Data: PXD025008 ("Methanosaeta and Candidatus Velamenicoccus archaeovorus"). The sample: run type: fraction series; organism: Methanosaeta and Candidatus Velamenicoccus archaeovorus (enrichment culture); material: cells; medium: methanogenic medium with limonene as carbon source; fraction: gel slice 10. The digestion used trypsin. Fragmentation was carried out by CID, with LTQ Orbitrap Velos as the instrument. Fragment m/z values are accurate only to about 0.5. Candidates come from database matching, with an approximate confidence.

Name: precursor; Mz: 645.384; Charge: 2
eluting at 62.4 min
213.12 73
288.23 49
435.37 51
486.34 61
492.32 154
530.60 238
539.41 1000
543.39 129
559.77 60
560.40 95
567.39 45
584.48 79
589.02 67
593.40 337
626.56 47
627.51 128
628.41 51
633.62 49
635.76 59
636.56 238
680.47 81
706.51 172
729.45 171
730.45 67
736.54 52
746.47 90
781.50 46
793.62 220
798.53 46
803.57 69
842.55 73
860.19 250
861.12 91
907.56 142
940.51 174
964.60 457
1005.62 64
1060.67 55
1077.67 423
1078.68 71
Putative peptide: LVIGNSITGFLR (confidence 99%)
Chemical formula: C59H100N16O16; Calculated monoisotopic mass: 1288.7503 Da; Backbone bonds with an ion: 10 of 11; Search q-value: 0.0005; Observed mass: 1288.753 Da; Stretches of unproven order: L11-R12
Peak assignments: y2 288.23 | y3 435.37 | y4 492.32 | y5 593.40 | y6 706.51 | y7 793.62 | y8 907.56 | y9 964.60 | y10 1077.67 | y10(2+) 539.41 | y11(2+) 589.02 | b2 213.12 | b6 584.48 | b8 798.53 | y10-NH3 1060.67 | y10-H2O(2+) 530.60 | b6-NH3 567.39 | b7-NH3 680.47 | b8-NH3 781.50 | parent-H2O(2+) 636.56 | y10 iso1 1078.68